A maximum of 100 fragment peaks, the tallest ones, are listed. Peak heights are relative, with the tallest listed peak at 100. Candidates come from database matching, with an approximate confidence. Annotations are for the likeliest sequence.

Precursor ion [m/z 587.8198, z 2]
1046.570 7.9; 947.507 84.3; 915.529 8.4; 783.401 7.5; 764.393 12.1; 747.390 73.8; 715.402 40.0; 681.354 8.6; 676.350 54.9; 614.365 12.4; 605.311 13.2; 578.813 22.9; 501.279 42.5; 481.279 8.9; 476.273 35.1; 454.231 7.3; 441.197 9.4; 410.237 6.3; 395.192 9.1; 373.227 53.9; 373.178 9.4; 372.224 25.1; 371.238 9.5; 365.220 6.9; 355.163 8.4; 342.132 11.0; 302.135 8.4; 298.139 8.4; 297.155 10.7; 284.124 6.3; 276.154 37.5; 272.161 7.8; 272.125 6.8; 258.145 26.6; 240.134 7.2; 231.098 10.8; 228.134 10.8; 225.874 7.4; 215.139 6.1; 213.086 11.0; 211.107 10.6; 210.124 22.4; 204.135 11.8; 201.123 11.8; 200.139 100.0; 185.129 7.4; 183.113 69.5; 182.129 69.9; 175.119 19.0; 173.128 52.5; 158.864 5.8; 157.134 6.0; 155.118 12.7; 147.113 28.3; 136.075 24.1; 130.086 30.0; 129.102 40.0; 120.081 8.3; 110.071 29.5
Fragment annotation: 147.11 = y(1) +K, 276.15 = y(2) +E, 476.27 = y(4) +TV, 605.31 = y(5) +E, 676.35 = y(6) +A, 747.39 = y(7) +A, 947.51 = y(9) +SL, 1046.57 = y(10) +V, 228.13 = b(2) +QV, 129.10 = y(1)-H2O, 130.09 = y(1)-NH3, 258.15 = y(2)-H2O, 210.12 = b(2)-H2O, 211.11 = b(2)-NH3, 297.16 = b(3)-H2O, 298.14 = b(3)-NH3, 410.24 = b(4)-H2O, 481.28 = b(5)-H2O, 681.35 = b(7)-H2O, 783.40 = b(8)-NH3, 200.14 = a(2), 578.81 = prec-H2O^2, 157.13 = internal-LA-CO, 173.13 = internal-SL-CO, 183.11 = internal-SL-H2O, 185.13 = internal-LA, 201.12 = internal-SL, 213.09 = internal-ET-H2O, 231.10 = internal-ET, 272.13 = internal-AAE, 272.16 = internal-SLA, 284.12 = internal-AET-H2O, 302.14 = internal-AET
ID: QVSLAAETVEK
Certainty: secure
PTMs: none
Chemical formula: C50H87N13O19
Theoretical neutral mass: 1173.6241 Da
Precursor error: +0.8 ppm
Backbone bonds with an ion: 8 of 10
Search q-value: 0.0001
Protein: Uncharacterized protein (A0A3Q7G8P0)
Residues: 113-123
Taxon: Solanum lycopersicum
Residues the ladder does not order: S3-L4, T8-V9

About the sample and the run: Sample organism: Solanum lycopersicum. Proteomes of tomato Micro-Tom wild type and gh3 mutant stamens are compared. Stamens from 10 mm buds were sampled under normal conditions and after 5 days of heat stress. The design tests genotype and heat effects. Sample conditions: strain: Micro-Tom; material: stamens from 10 mm floral buds. Protease used: trypsin. The data come from Q Exactive.